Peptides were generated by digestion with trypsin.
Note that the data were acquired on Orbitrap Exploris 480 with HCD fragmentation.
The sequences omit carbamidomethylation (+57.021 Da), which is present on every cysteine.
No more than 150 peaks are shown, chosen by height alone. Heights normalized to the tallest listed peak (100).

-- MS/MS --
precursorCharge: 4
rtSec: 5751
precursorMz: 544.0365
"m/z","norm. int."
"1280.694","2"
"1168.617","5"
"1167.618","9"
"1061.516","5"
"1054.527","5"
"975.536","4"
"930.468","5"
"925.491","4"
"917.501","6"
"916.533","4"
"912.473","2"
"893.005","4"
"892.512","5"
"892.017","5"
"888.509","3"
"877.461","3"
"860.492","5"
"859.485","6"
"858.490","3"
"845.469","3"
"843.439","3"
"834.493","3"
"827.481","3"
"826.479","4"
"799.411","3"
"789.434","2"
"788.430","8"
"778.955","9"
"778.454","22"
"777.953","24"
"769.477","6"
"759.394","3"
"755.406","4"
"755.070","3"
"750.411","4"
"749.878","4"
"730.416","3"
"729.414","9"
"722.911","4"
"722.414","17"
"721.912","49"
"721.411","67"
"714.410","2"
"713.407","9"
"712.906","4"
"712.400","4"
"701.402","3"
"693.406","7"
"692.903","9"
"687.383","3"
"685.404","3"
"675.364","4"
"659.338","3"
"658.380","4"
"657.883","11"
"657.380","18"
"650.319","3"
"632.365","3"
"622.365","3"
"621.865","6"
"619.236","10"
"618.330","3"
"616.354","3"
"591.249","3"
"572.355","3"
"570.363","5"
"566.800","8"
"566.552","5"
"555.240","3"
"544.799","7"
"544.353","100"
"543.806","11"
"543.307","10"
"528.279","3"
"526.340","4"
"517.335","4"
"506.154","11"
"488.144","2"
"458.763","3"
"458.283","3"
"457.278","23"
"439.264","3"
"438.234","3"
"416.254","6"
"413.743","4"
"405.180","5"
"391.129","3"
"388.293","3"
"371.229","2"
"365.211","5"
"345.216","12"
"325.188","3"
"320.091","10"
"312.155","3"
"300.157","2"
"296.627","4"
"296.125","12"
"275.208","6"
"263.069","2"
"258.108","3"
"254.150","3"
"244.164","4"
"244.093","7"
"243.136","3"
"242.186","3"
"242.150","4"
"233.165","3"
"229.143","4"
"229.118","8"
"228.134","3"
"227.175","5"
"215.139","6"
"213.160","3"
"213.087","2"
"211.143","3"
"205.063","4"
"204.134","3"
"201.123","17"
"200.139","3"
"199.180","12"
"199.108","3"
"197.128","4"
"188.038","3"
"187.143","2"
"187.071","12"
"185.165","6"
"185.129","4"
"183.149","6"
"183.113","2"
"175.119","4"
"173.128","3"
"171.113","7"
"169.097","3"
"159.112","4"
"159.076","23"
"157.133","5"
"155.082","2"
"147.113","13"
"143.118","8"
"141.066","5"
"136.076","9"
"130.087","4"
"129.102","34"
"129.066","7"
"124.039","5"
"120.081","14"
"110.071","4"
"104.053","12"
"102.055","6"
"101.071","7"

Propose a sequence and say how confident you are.
1) DAGM[Oxidation]DILGAAFRPIPDELKK	high

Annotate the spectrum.
y(13)++ = 721.411 | y(13)++ isotope = 721.912 | y(1)-H2O = 129.102 | y(14)++ = 777.953 | a(2) = 159.076 | y(14)++ isotope = 778.454 | y(11)++ = 657.380 | y(13)++ 2nd isotope = 722.414 | immonium F = 120.081 | y(1) = 147.113 | immonium M = 104.053 | b(2) = 187.071 | b(5) = 506.154 | y(11)++ isotope = 657.883 | b(6) = 619.236 | int GM[Oxidation]D = 320.091 | y(12)++ = 692.903 | y(14)++ 2nd isotope = 778.955 | y(6) = 729.414 | y(12)++ isotope = 693.406 | b(3) = 244.093 | immonium E = 102.055 | y(10)++ = 621.865 | y(2) = 275.208 | y(16)++ isotope = 892.512 | y(16)++ = 892.017 | y(6)++ = 365.211 | y(13)++ 3rd isotope = 722.911 | y(4) = 517.335 | y(16)++ 2nd isotope = 893.005 | y(1)-NH3 = 130.087 | int LGA = 242.150 | y(11)++ 2nd isotope = 658.380 | y(10)++ isotope = 622.365 | b(4) = 391.129 | y(15)++ = 834.493 | y(5) = 632.365 | b(6)-CH4SO = 555.240 | y(6) isotope = 730.416 | y(3) = 388.293 | int ELK = 371.229 | b(5)-H2O = 488.144
Probable co-eluting peptide: MGNLKDLASMIPGVGK (3+), giving y(2) = 204.134 | y(5) = 457.278 | y(6) = 570.363 | y(7) = 701.402 | y(8) = 788.430 | b(8) = 843.439 | b(9) = 930.468 | b(10) = 1061.516